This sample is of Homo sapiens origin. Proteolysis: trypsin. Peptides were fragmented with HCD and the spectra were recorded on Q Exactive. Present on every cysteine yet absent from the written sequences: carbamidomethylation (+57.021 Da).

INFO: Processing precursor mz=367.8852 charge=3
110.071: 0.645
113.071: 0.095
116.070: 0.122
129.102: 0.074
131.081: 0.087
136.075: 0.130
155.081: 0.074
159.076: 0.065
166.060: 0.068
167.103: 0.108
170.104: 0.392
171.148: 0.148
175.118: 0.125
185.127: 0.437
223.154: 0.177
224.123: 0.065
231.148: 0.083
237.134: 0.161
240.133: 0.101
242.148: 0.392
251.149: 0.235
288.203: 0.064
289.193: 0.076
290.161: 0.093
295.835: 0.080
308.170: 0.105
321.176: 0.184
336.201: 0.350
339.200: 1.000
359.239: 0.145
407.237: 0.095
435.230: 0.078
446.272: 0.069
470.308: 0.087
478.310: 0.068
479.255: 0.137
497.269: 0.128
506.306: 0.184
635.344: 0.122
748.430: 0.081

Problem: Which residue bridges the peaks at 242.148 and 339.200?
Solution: Gap 97.052: proline (P), residue mass 97.053.

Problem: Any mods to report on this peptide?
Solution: Yes (a heavy SILAC label on R11).

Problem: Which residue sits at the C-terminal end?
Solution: Arginine (R)

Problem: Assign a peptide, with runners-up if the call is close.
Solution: VVHLGVGTPGR[+10.0083]
Posterior probability: 0.99

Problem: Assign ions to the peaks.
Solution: 185.127 -> y1, 242.148 -> y2, 339.200 -> y3, 170.104 -> y3++, 497.269 -> y5, 336.201 -> b3, 506.306 -> b5, 479.255 -> y5-H2O, 240.133 -> y5-H2O++, 290.161 -> y6-NH3++, 635.344 -> y7-H2O, 748.430 -> y8-H2O, 171.148 -> a2, 478.310 -> a5, 131.081 -> int GT-CO, 155.081 -> int PG, 159.076 -> int GT, 223.154 -> int HL-CO, 237.134 -> int VH, 251.149 -> int HL, 308.170 -> int HLG, 407.237 -> int VHLG, 110.071 -> Imm-H